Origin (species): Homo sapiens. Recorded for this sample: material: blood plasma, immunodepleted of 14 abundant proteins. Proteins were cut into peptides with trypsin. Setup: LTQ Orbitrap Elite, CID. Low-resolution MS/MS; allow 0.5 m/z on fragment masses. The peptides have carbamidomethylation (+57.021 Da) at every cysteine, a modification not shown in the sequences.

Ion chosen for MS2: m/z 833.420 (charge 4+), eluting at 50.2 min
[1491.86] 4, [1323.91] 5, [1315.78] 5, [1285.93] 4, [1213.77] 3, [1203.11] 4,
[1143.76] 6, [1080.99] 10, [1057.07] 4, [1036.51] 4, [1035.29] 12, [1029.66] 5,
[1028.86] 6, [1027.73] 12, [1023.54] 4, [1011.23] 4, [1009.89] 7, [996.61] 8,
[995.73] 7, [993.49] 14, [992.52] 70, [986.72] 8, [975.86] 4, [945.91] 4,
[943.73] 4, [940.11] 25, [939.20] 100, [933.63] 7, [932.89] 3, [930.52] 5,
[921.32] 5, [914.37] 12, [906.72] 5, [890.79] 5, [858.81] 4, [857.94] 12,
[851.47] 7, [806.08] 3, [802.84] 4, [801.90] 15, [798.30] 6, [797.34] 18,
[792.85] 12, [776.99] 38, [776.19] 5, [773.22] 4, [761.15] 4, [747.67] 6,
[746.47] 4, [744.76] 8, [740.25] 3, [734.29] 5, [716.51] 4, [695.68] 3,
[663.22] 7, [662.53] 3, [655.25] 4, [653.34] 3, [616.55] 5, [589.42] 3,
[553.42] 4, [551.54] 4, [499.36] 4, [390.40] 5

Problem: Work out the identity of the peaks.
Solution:
390.40  y(3) +KDK
553.42  y(4) +Y
716.51  y(5) +Y
930.52  y(7) +TL
1027.73  y(8) +P
1323.91  y(11) +PAK
939.20  y(24)(3+)
992.52  y(25)(3+) +C
1035.29  y(26)(3+) +K
914.37  b(16)-H2O(2+) or b(16)-NH3(2+)
1028.86  y(8) iso1

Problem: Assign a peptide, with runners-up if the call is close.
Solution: EVKCPFPSRPDNGFVNYPAKPTLYYKDK 0.99